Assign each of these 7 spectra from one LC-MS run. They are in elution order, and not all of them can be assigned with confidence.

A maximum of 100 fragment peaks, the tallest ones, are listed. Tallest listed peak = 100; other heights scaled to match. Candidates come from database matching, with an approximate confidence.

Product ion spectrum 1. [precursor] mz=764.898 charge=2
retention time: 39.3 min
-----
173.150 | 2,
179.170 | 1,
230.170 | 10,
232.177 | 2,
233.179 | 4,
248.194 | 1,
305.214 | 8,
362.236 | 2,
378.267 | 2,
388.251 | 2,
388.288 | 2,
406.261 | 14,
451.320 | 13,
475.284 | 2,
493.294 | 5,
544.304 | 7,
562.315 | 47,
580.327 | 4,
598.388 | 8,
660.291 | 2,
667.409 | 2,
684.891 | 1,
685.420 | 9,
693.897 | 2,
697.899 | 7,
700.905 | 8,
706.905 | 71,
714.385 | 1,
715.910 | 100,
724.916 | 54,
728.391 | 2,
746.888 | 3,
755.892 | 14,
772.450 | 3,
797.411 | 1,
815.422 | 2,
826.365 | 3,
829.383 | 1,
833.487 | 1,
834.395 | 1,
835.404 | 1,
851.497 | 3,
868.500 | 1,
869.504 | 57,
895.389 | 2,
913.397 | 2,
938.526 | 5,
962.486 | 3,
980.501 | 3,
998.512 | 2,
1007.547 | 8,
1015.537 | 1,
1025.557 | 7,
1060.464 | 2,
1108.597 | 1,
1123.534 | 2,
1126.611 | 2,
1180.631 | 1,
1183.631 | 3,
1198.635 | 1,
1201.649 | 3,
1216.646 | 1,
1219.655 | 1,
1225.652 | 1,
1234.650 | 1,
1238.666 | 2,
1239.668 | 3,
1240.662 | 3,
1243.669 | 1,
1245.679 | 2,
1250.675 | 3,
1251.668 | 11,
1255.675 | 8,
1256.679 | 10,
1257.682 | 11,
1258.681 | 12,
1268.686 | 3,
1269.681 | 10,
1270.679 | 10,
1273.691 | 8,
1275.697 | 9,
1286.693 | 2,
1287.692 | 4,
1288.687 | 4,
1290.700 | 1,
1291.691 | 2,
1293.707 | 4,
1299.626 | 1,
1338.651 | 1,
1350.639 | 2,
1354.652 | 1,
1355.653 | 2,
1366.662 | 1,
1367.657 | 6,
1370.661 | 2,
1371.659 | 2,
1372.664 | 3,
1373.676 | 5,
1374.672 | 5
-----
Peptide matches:
1. (+304.21)-TSS(+79.97)PSSFK(+304.21) - firm
Modifications: a TMTpro tag on the N-terminus, phosphorylation on S3 and a TMTpro tag on K8 | Theoretical neutral mass: 1527.7831 Da | Residues the ladder does not order: none
Fragment assignments:
- 305.214: whole tag
- 378.267: a1
- 406.261: b1
- 451.320: y1
- 475.284: b2-H2O
- 493.294: b2
- 562.315: b3-H3PO4
- 598.388: y2
- 660.291: b3
- 667.409: y3-H2O
- 685.420: y3
- 715.910: precursor-H3PO4++
- 755.892: precursor-H2O++
- 772.450: y4
- 826.365: b5-H2O
- 851.497: y5-H2O
- 869.504: y5
- 913.397: b6-H2O
- 938.526: y6-H3PO4
- 980.501: b7-H3PO4
- 1025.557: y7-H3PO4
- 1060.464: b7-H2O
- 1123.534: y7

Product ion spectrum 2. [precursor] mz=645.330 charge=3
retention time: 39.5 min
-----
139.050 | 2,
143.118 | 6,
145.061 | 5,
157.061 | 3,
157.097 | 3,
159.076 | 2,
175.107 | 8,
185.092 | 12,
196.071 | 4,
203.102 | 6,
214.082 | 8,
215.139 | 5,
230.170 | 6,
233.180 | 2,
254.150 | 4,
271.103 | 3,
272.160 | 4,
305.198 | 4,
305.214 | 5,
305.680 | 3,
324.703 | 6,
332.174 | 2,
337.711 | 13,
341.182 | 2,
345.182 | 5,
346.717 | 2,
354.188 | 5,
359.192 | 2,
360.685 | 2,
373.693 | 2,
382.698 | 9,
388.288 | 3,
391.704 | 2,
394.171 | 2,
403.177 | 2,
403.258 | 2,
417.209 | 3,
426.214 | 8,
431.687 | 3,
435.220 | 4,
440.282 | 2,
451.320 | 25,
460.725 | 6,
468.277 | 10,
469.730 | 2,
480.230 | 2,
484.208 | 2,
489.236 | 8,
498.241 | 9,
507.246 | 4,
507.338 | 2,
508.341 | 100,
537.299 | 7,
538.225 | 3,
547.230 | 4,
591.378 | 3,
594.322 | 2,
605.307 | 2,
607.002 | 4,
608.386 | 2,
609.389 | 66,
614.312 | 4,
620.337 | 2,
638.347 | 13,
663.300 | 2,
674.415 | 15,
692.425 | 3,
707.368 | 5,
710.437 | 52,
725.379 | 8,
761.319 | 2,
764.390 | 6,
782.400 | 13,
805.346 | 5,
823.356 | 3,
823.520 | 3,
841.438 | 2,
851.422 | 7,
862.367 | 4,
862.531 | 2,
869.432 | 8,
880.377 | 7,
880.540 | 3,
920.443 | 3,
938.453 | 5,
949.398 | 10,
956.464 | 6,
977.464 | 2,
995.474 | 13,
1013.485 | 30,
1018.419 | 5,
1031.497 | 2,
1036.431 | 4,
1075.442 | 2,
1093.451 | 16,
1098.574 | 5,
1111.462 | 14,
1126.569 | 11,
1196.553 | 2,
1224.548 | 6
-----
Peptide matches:
1. (+304.21)-YS(+79.97)TSGSSGLTTGK(+304.21) - good
2. (+304.21)-YST(+79.97)SGSSGLTTGK(+304.21) - speculative
Modifications: a TMTpro tag on the N-terminus, phosphorylation on S2 and a TMTpro tag on K13 | Theoretical neutral mass: 1932.9691 Da | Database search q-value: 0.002 | Residues the ladder does not order: S2-S4
Fragment assignments for the first candidate:
- 145.061: internal-SG
- 159.076: internal-TG
- 175.107: internal-TT-CO
- 185.092: internal-TT-H2O
- 203.102: internal-TT
- 215.139: internal-LT
- 254.150: internal-GLT-H2O
- 272.160: internal-GLT
- 305.198: y3++
- 305.214: whole tag
- 346.717: y4-H2O++
- 359.192: internal-SGLT
- 403.258: y5-H2O++
- 440.282: a1
- 451.320: y1
- 468.277: b1
- 508.341: y2
- 537.299: b2-H3PO4
- 591.378: y3-H2O
- 609.389: y3
- 638.347: b3-H3PO4
- 692.425: y4-H2O
- 710.437: y4
- 725.379: b4-H3PO4
- 782.400: b5-H3PO4
- 805.346: b4-H2O
- 823.356: b4
- 823.520: y5
- 862.367: b5-H2O
- 862.531: y6-H2O
- 869.432: b6-H3PO4
- 880.377: b5
- 880.540: y6
- 949.398: b6-H2O
- 956.464: b7-H3PO4
- 1013.485: b8-H3PO4
- 1036.431: b7-H2O
- 1093.451: b8-H2O
- 1111.462: b8
- 1126.569: b9-H3PO4
- 1196.553: a9
- 1224.548: b9

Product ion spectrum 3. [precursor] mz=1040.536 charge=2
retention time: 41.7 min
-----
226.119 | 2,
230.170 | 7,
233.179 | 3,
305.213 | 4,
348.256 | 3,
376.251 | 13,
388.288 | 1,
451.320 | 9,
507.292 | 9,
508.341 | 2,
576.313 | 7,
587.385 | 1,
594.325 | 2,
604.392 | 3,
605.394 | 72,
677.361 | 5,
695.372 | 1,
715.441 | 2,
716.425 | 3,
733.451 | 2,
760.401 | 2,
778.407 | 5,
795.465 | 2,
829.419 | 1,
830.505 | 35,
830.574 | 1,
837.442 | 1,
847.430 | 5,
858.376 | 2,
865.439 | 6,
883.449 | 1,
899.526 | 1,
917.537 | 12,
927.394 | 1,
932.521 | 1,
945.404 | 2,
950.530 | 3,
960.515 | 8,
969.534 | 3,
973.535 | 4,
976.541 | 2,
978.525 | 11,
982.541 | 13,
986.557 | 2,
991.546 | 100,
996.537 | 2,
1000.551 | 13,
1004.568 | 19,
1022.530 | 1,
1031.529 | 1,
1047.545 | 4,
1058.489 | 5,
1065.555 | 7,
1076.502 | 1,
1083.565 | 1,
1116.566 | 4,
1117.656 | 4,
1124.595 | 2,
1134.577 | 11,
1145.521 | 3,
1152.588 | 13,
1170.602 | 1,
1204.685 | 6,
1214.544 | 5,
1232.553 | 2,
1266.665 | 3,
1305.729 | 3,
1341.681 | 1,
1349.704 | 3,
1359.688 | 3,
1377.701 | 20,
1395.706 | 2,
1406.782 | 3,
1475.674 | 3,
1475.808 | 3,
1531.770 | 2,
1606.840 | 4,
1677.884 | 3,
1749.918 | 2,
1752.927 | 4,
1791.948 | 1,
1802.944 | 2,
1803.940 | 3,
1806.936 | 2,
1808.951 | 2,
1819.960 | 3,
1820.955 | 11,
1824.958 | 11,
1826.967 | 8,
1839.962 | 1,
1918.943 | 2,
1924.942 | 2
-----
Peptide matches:
1. (+304.21)-AMS(+79.97)TTSISSPQPGK(+304.21) - fair
2. (+304.21)-AMST(+79.97)TSISSPQPGK(+304.21) - speculative
3. (+304.21)-AMSTT(+79.97)SISSPQPGK(+304.21) - speculative
Fragment assignments for the first candidate:
- 226.119: internal-PQ
- 305.213: whole tag
- 348.256: a1
- 376.251: b1
- 451.320: y1
- 507.292: b2
- 508.341: y2
- 576.313: b3-H3PO4
- 587.385: y3-H2O
- 605.394: y3
- 677.361: b4-H3PO4
- 715.441: y4-H2O
- 716.425: y4-NH3
- 733.451: y4
- 778.407: b5-H3PO4
- 830.505: y5
- 858.376: b5-H2O
- 865.439: b6-H3PO4
- 899.526: y6-H2O
- 917.537: y6
- 945.404: b6-H2O
- 978.525: b7-H3PO4
- 986.557: y7-H2O
- 991.546: precursor-H3PO4++
- 1004.568: y7
- 1031.529: precursor-H2O++
- 1058.489: b7-H2O
- 1065.555: b8-H3PO4
- 1076.502: b7
- 1117.656: y8
- 1145.521: b8-H2O
- 1152.588: b9-H3PO4
- 1204.685: y9
- 1232.553: b9-H2O
- 1305.729: y10
- 1377.701: b11-H3PO4
- 1406.782: y11
- 1475.674: b11
- 1475.808: y12-H3PO4
- 1531.770: b13-H3PO4
- 1606.840: y13-H3PO4

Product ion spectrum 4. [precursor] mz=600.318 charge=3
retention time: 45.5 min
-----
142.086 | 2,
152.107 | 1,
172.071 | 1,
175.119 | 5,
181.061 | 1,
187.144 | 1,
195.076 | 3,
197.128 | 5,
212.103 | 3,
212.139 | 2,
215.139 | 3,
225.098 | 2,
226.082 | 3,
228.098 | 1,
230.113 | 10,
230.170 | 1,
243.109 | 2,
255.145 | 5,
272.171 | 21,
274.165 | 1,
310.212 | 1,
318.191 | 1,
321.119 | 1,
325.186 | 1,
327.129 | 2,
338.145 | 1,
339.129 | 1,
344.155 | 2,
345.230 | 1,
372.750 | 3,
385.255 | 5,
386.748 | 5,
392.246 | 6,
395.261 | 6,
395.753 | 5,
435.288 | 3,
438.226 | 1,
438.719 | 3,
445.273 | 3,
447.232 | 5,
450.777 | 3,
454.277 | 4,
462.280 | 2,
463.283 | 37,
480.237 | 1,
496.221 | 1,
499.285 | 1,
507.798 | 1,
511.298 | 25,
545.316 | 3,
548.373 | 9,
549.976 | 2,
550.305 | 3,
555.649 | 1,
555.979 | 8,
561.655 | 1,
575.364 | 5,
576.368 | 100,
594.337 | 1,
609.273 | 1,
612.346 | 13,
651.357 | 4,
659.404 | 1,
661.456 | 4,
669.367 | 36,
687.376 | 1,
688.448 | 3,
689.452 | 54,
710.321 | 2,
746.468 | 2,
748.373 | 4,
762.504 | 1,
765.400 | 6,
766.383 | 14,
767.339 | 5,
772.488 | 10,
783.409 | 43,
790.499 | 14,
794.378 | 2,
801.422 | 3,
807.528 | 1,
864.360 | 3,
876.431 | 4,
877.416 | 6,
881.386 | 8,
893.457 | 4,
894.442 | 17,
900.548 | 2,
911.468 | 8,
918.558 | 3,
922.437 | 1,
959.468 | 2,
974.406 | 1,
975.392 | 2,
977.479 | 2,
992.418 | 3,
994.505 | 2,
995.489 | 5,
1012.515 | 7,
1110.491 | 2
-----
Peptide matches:
1. (+304.21)-SALLTQNGTGS(+79.97)LPR - firm
Modifications: a TMTpro tag on the N-terminus and phosphorylation on S11 | Theoretical neutral mass: 1797.9311 Da | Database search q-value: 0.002 | Residues the ladder does not order: G10-S11
Fragment assignments:
- 172.071: internal-NG
- 175.119: y1
- 187.144: internal-LT-CO
- 197.128: internal-LT-H2O
- 212.103: internal-TQ-H2O
- 215.139: internal-LT
- 230.113: internal-TQ
- 243.109: internal-QN
- 255.145: y2-NH3
- 272.171: y2
- 344.155: internal-TQN
- 385.255: y3
- 392.246: b1
- 435.288: a2
- 445.273: b2-H2O
- 454.277: y4-H3PO4
- 463.283: b2
- 496.221: y9-H2O++
- 511.298: y5-H3PO4
- 548.373: a3
- 576.368: b3
- 609.273: y5
- 612.346: y6-H3PO4
- 661.456: a4
- 669.367: y7-H3PO4
- 689.452: b4
- 710.321: y6
- 762.504: a5
- 767.339: y7
- 772.488: b5-H2O
- 783.409: y8-H3PO4
- 790.499: b5
- 864.360: y8-NH3
- 881.386: y8
- 900.548: b6-H2O
- 911.468: y9-H3PO4
- 918.558: b6
- 992.418: y9-NH3
- 1012.515: y10-H3PO4
- 1110.491: y10

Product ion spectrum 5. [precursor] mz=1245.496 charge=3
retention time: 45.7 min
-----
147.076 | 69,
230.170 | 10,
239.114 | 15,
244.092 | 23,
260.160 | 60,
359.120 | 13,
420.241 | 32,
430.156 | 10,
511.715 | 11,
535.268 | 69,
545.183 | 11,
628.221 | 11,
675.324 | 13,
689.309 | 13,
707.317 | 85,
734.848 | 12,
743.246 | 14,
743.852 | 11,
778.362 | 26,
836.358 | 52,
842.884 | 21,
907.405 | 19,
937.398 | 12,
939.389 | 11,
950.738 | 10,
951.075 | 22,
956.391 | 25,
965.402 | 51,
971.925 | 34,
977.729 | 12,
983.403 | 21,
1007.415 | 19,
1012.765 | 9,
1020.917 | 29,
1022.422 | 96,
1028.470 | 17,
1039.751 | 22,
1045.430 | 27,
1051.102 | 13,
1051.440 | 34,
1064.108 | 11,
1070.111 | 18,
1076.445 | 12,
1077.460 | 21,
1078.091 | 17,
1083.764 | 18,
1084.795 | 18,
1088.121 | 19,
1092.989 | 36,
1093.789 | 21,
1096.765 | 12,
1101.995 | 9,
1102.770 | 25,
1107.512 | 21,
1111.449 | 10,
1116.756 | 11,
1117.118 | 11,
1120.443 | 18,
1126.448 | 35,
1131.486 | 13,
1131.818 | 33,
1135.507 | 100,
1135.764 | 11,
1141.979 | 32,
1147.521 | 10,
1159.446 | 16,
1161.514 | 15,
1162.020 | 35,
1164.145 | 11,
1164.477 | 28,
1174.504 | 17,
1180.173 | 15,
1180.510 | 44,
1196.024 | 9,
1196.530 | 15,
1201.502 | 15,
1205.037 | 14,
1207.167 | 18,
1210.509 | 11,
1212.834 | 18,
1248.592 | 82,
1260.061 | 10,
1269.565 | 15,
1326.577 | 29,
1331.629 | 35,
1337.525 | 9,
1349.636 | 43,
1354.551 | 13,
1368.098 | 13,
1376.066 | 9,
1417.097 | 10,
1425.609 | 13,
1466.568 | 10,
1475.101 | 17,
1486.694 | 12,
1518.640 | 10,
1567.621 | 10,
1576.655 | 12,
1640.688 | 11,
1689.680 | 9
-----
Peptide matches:
1. (+304.21)-DDGDEEGLLTHS(+79.97)EEELEHSQDT(+79.97)DADDGALQ - good
2. (+304.21)-DDGDEEGLLTHS(+79.97)EEELEHS(+79.97)QDTDADDGALQ - speculative
Modifications: a TMTpro tag on the N-terminus, phosphorylation on S12 and phosphorylation on T22 | Theoretical neutral mass: 3733.4638 Da | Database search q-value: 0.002 | Residues the ladder does not order: G3-D4, S12-E14, S19-D23, A24-A28
Fragment assignments for the first candidate:
- 147.076: y1
- 239.114: internal-TH
- 244.092: internal-QD
- 260.160: y2
- 359.120: internal-ADDG
- 420.241: b1
- 535.268: b2
- 689.309: y7
- 707.317: b4
- 734.848: b11-H2O++
- 743.852: b11++
- 778.362: b12-H3PO4++
- 836.358: b5
- 842.884: b13-H3PO4++
- 907.405: b14-H3PO4++
- 956.391: b14++
- 965.402: b6
- 971.925: b15-H3PO4++
- 1020.917: b15++
- 1022.422: b7
- 1028.470: b16-H3PO4++
- 1077.460: b16++
- 1092.989: b17-H3PO4++
- 1107.512: a8
- 1135.507: b8
- 1141.979: b17++
- 1161.514: b18-H3PO4++
- 1162.020: b18-H3PO4++ M+1
- 1201.502: b18-H2O++
- 1205.037: b19-H3PO4++
- 1210.509: b18++
- 1212.834: precursor-H3PO4+++
- 1248.592: b9
- 1326.577: b21-H3PO4++
- 1331.629: b10-H2O
- 1349.636: b10
- 1354.551: y13-H3PO4
- 1417.097: b22-H3PO4++
- 1486.694: b11
- 1567.621: b25-H3PO4++

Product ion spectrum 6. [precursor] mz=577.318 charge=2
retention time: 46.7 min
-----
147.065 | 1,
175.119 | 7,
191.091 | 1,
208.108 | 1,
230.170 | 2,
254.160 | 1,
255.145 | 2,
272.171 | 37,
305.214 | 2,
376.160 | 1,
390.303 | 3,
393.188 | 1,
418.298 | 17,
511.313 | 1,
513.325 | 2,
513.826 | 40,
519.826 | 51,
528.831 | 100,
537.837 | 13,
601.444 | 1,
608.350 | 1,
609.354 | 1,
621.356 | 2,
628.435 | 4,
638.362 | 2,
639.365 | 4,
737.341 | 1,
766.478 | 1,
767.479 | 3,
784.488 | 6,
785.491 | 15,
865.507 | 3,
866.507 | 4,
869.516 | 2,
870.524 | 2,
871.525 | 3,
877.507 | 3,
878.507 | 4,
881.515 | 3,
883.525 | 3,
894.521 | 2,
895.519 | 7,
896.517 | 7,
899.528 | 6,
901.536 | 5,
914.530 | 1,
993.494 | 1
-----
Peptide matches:
1. (+304.21)-LPLSS(+79.97)PR - good
Modifications: a TMTpro tag on the N-terminus and phosphorylation on S5 | Theoretical neutral mass: 1152.6229 Da | Residues the ladder does not order: P2-L3, S4-S5
Fragment assignments:
- 175.119: y1
- 254.160: y2-H2O
- 255.145: y2-NH3
- 272.171: y2
- 305.214: whole tag
- 390.303: a1
- 418.298: b1
- 628.435: b3
- 638.362: y6-H3PO4
- 784.488: b5-H3PO4

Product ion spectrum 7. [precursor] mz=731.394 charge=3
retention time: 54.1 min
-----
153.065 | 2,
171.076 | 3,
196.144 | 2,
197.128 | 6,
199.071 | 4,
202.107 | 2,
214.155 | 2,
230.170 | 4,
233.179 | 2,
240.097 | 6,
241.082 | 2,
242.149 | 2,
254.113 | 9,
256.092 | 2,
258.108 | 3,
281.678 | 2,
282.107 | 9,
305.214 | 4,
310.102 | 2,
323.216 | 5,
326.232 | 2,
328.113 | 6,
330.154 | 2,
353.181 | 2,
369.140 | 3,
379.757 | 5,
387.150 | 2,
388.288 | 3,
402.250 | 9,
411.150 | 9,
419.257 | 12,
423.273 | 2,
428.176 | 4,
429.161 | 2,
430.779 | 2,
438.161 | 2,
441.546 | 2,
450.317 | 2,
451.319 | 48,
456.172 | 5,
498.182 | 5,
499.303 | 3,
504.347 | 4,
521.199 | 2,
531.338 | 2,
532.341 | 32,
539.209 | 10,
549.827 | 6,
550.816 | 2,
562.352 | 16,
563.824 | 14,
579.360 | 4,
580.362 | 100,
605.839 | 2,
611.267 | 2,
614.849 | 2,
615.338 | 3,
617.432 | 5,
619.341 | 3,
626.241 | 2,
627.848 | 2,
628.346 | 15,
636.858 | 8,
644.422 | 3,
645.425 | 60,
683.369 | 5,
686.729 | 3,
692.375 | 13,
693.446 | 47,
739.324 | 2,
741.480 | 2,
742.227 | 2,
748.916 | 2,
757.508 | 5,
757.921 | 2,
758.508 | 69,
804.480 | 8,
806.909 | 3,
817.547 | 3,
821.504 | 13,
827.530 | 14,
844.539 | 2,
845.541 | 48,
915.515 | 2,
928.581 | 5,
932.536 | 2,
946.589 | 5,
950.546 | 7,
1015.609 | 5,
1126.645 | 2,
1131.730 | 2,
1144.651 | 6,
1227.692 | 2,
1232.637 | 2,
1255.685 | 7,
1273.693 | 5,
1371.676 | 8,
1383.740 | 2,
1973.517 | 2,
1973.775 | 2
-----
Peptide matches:
1. (+304.21)-NLLLSTS(+79.97)EEQIEK(+304.21) - firm
Modifications: a TMTpro tag on the N-terminus, phosphorylation on S7 and a TMTpro tag on K13 | Theoretical neutral mass: 2191.1634 Da | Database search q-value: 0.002 | Residues the ladder does not order: S7-E8
Fragment assignments:
- 214.155: internal-QI-CO
- 240.097: internal-EQ-H2O
- 242.149: internal-QI
- 258.108: internal-EQ
- 281.678: y2-H2O++
- 305.214: whole tag
- 369.140: internal-EEQ-H2O
- 387.150: internal-EEQ
- 402.250: y4-H2O++
- 419.257: b1
- 451.319: y1
- 504.347: a2
- 532.341: b2
- 562.352: y2-H2O
- 580.362: y2
- 617.432: a3
- 645.425: b3
- 693.446: y3
- 741.480: b4-NH3
- 758.508: b4
- 804.480: y4-NH3
- 817.547: a5
- 821.504: y4
- 827.530: b5-H2O
- 845.541: b5
- 928.581: b6-H2O
- 932.536: y5-H2O
- 946.589: b6
- 950.546: y5
- 1015.609: b7-H3PO4
- 1144.651: b8-H3PO4
- 1273.693: b9-H3PO4
- 1371.676: b9

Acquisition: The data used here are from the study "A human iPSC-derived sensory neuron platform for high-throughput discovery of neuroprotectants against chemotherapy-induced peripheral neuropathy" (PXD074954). Sample: Homo sapiens. Recorded for this sample: run type: fraction series; extract: Fe-NTA phosphopeptide enrichment; fraction: 13. Enzyme: trypsin. Mass spectrometer Orbitrap Ascend, fragmentation HCD.